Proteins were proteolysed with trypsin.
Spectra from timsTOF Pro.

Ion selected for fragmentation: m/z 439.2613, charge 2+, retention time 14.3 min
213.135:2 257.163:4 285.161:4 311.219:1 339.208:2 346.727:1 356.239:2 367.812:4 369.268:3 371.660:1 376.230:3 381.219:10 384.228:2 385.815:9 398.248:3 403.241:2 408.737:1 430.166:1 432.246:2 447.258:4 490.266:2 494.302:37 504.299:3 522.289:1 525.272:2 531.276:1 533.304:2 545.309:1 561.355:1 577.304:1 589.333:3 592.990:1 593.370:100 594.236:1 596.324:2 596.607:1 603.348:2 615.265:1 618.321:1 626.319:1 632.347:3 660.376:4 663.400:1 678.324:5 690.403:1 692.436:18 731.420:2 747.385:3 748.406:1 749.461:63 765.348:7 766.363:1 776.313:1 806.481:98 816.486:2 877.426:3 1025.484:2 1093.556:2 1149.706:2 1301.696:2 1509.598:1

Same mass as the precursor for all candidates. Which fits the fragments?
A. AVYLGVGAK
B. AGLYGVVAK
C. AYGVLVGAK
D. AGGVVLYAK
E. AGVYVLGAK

Select D (AGGVVLYAK). For the b and y ions, the match counts are 5 for A, 4 for B, 4 for C, 11 for D and 6 for E.

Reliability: confident, 99%
Ion assignments: 257.16 (a4); 285.16 (b4); 346.73 (y6^2); 381.22 (y3); 384.23 (b5); 494.30 (y4); 593.37 (y5); 660.38 (b7); 692.44 (y6); 731.42 (b8); 749.46 (y7); 806.48 (y8)